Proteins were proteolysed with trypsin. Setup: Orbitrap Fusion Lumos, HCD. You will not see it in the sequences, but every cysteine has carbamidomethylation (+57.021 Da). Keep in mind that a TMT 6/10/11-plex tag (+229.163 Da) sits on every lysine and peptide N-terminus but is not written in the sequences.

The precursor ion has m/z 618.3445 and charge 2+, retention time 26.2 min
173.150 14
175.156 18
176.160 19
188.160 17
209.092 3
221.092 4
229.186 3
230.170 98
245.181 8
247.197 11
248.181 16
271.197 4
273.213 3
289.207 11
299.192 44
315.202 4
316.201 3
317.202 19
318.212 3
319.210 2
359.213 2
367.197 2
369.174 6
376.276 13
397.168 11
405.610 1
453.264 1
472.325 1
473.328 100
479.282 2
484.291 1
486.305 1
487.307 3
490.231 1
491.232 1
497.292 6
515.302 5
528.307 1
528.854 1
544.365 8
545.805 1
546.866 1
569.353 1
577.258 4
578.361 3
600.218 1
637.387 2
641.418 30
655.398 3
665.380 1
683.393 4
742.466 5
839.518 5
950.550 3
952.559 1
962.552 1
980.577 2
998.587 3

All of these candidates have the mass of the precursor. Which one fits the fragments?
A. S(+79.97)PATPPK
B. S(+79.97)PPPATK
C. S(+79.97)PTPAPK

Selected: C, S(+79.97)PTPAPK. b and y ions with a match: 5 for A, 4 for B and 7 for C.

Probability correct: 99%
Explained peaks:
y2: 473.328
intact tag: 230.170
y4: 641.418
y1: 376.276
b1: 397.168
y3: 544.365
a1: 369.174
b3-H3PO4: 497.292
y5: 742.466
y6: 839.518
b3-H2O: 577.258
internal PTPA: 367.197
b5-H3PO4: 665.380
precursor-H3PO4(2+): 569.353